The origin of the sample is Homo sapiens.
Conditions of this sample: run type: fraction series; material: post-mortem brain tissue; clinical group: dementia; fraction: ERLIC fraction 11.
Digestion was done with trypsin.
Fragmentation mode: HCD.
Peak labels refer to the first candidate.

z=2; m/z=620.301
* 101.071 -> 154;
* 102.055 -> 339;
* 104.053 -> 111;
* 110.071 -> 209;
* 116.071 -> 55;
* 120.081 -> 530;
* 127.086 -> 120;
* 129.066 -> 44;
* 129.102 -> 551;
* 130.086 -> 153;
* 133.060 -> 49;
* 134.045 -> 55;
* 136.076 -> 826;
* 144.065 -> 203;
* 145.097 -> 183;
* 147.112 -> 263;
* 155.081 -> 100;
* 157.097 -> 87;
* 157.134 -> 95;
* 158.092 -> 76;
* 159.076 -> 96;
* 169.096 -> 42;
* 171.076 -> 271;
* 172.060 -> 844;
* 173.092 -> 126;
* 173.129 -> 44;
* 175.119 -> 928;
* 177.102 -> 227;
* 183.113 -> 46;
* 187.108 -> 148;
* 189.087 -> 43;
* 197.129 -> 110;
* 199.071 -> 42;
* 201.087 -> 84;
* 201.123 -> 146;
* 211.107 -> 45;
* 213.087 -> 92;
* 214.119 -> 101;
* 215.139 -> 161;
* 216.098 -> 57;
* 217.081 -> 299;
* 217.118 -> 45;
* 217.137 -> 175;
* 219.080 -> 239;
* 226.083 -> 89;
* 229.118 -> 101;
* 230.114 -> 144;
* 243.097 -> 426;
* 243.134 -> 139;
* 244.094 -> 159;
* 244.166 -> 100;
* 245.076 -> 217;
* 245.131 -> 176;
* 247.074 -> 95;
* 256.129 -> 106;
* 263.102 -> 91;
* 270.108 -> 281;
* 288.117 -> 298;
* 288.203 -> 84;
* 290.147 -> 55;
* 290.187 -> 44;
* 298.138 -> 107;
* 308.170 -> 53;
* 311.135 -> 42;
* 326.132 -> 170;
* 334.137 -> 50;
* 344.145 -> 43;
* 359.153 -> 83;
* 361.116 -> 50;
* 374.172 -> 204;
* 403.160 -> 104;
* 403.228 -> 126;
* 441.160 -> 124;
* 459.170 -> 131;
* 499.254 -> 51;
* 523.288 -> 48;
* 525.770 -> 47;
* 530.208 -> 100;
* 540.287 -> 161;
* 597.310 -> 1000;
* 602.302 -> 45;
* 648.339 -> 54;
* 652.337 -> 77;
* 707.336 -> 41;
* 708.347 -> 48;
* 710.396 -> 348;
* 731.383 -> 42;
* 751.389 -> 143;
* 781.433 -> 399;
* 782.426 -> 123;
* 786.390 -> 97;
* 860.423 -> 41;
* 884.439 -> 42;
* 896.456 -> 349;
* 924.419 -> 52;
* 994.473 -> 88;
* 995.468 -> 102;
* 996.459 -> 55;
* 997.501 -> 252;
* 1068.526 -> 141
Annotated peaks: 102.055 (Imm-E); 110.071 (Imm-H); 144.065 (a1); 158.092 (y1-NH3); 172.060 (b1); 175.119 (y1); 243.097 (b2); 270.108 (int. ATD-H2O); 288.117 (int. ATD); 290.147 (y2); 308.170 (int. IGH); 326.132 (b3-H2O); 344.145 (b3); 359.153 (int. ATDA); 403.228 (y3); 441.160 (b4-H2O); 459.170 (b4); 499.254 (y9++); 525.770 (y10-H2O++); 530.208 (b5); 540.287 (y4); 597.310 (y5); 710.396 (y6); 781.433 (y7); 896.456 (y8); 997.501 (y9); 1068.526 (y10)
Match: [Acetyl]-EATDAIGHLDR (prob. 0.99)
Modified residues: acetylation on the N-terminus; Matched intensity: 44%; Bond coverage: 10 of 10; Protein: Interleukin enhancer-binding factor 3 (ILF3, Q12906); Protein's organism: Homo sapiens